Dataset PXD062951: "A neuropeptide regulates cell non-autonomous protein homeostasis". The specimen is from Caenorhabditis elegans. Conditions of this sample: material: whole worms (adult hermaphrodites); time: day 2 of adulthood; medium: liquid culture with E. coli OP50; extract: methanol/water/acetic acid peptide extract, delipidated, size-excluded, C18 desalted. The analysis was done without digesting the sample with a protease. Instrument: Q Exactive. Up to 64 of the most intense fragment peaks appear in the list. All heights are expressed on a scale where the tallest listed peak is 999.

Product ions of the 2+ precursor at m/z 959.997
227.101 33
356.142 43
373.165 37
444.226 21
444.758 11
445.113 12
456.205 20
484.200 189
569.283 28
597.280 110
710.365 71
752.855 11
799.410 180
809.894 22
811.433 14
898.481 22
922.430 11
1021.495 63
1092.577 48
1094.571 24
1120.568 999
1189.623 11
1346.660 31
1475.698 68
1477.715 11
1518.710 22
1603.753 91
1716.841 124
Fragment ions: {"y7+": 799.410, "y8+ +V": 898.481, "b7+": 922.430, "b8+ +V": 1021.495, "b9+ +V": 1120.568, "b11+ +PE": 1346.660, "b12+ +E": 1475.698, "b13+ +Q": 1603.753, "b14+ +L": 1716.841, "a9+": 1092.577, "int. PE": 227.101, "int. PEE": 356.142, "int. PEEQ": 484.200, "int. PEEQL": 597.280, "int. PEEQLL": 710.365}
Possible identities: {"FNIFRDEVVPEEQLLA": "90%"}
PTMs: none | Monoisotopic mass: 1917.9836 Da | Backbone bonds with an ion: 7 of 15 | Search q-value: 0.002 | Source protein: Chondroitin proteoglycan 8 (cpg-8, Q21175) | Residues: 17-32 | Organism: Caenorhabditis elegans | Residues the ladder does not order: F1-E7, P10-E11, L15-A16